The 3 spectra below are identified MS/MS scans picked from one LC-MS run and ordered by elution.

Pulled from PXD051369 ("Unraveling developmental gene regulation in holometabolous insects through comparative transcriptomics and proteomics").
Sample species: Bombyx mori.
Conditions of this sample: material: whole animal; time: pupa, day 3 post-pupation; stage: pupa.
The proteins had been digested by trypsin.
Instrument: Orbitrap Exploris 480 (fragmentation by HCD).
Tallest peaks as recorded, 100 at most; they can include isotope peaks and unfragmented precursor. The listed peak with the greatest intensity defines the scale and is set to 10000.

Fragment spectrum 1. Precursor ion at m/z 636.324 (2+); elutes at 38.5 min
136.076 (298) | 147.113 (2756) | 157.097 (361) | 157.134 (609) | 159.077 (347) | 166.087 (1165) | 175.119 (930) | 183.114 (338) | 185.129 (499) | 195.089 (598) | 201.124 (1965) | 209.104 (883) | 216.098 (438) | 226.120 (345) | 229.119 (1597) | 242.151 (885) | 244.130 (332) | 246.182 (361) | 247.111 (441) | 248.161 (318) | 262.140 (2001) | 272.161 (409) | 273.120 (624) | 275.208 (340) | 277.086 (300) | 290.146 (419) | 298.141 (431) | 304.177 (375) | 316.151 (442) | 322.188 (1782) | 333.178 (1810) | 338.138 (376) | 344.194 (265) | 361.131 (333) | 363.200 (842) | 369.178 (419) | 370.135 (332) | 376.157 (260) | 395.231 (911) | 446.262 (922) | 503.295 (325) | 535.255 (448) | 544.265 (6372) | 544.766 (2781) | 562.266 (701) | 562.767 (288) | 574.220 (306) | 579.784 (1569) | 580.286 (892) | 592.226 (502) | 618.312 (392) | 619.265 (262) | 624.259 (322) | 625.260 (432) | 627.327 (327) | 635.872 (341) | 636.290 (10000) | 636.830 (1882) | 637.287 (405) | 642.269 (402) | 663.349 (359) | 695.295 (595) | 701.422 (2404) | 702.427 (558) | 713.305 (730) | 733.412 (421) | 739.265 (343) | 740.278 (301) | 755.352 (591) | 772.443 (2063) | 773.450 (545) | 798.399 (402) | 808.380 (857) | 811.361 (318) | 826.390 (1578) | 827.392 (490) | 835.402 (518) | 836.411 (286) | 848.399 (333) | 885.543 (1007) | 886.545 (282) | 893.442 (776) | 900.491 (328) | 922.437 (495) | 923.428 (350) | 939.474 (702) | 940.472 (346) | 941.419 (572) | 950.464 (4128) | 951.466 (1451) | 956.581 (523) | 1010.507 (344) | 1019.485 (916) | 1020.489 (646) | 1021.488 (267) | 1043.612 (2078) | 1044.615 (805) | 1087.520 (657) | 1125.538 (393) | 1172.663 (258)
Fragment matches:
ion	m/z
y1	147.113
a2	157.134
int. SI-H2O	183.114
b2	185.129
int. HG	195.089
int. SI	201.124
int. AH	209.104
y2-H2O	244.130
y2	262.140
b3-H2O	304.177
y3-NH3	316.151
b3	322.188
y3	333.178
y4	446.262
y10-H2O++	535.255
y10++	544.265
y10++ isotope	544.766
y11++	579.784
y11++ isotope	580.286
b7-H2O	695.295
b7	713.305
y7	733.412
a8	798.399
b8-H2O	808.380
b8	826.390
b8 isotope	827.392
y8	893.442
b9	939.474
b9 isotope	940.472
y9	950.464
y9 isotope	951.466
b10	1010.507
y10	1087.520
b11	1125.538
Top candidate: IAHGC[Carbamidomethyl]SSILADK
Estimated probability: 99%
Other contenders: -
Modified residues: carbamidomethylation on C5; Cleavages seen: 10 of 11; Specificity: one end was not made by the enzyme; Stretches of unproven order: none

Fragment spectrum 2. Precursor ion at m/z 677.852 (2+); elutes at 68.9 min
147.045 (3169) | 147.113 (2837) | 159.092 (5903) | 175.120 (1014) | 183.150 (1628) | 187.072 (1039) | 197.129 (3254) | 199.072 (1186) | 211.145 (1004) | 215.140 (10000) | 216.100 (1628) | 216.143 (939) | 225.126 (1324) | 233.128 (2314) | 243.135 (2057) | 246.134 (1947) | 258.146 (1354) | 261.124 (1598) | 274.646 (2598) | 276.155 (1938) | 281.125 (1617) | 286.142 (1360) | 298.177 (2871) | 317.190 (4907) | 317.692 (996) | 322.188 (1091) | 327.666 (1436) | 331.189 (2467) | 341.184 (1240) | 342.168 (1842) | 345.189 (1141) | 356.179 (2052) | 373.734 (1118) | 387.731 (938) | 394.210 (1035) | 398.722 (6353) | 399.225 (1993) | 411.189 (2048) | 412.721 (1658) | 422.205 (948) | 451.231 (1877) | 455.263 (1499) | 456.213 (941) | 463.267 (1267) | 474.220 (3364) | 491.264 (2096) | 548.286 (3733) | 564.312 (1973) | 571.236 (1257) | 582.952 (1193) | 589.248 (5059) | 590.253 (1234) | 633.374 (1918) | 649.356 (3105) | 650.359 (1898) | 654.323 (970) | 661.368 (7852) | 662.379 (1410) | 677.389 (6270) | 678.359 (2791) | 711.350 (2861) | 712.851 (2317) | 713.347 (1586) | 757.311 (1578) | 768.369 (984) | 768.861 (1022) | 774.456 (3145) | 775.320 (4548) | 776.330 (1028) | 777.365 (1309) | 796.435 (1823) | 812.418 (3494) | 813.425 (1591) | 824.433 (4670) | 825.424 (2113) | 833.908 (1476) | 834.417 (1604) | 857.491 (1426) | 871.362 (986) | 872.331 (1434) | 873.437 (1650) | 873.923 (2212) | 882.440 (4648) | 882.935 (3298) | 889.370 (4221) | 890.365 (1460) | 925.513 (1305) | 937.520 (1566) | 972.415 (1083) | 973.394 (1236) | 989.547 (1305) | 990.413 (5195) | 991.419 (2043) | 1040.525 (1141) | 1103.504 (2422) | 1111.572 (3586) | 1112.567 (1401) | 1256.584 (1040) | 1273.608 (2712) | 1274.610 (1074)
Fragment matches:
ion	m/z
y1	147.113
a2	215.140
a2 isotope	216.143
b2-H2O	225.126
b2	243.135
b4-H2O	411.189
y6	649.356
y6 isotope	650.359
y7	812.418
y7 isotope	813.425
y8	925.513
y9	1040.525
y10	1111.572
y10 isotope	1112.567
Top candidate: EIADLYSSNTIK via the M+1 peak
Estimated probability: 90%
Other contenders: -
Modified residues: none; Cleavages seen: 6 of 11; Stretches of unproven order: E1-I2, S7-I11

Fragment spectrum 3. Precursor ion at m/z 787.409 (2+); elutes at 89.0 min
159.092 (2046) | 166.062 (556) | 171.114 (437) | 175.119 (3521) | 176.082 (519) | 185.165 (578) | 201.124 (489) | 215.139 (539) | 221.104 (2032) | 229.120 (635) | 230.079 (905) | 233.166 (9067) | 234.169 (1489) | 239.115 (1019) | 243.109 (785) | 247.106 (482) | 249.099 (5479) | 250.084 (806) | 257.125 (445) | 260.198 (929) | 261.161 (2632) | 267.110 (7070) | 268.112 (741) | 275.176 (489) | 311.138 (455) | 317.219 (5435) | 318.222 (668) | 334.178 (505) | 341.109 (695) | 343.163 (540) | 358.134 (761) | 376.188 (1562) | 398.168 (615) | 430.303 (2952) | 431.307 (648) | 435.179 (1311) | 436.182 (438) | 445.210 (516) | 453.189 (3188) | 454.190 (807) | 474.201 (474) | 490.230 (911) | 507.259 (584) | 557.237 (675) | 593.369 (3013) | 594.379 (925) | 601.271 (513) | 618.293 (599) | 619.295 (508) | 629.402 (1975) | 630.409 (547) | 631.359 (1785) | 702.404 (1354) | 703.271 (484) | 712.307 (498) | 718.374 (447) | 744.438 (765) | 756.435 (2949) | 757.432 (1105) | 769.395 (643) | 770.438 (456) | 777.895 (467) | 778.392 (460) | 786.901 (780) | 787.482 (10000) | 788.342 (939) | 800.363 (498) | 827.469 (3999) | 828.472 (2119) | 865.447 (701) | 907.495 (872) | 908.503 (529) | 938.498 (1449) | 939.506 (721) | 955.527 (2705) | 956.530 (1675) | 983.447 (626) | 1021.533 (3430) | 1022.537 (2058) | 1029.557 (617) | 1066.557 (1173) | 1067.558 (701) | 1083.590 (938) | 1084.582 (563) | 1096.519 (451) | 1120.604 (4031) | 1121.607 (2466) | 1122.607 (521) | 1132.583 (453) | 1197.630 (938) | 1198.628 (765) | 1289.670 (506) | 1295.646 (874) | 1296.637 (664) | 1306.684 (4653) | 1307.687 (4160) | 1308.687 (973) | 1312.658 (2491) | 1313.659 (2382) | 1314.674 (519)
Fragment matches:
ion	m/z
a2	233.166
a2 isotope	234.169
y2	260.198
b2	261.161
y3	317.219
y3 isotope	318.222
int. YIG	334.178
int. LDN	343.163
int. DNQ	358.134
b3	376.188
y4	430.303
y4 isotope	431.307
b4	490.230
y5	593.369
b5	618.293
b5 isotope	619.295
y6	756.435
y6 isotope	757.432
b7-NH3	800.363
y7	827.469
y7 isotope	828.472
y8-NH3	938.498
y8-NH3 isotope	939.506
y8	955.527
y8 isotope	956.530
y9-NH3	1066.557
y9-NH3 isotope	1067.558
y9	1083.590
y10	1197.630
y10 isotope	1198.628
y11	1312.658
y11 isotope	1313.659
Top candidate: FLDNQQAYYIGLK via the M+1 peak
Estimated probability: 99%
Other contenders: -
Modified residues: none; Cleavages seen: 10 of 12; Stretches of unproven order: F1-L2, L12-K13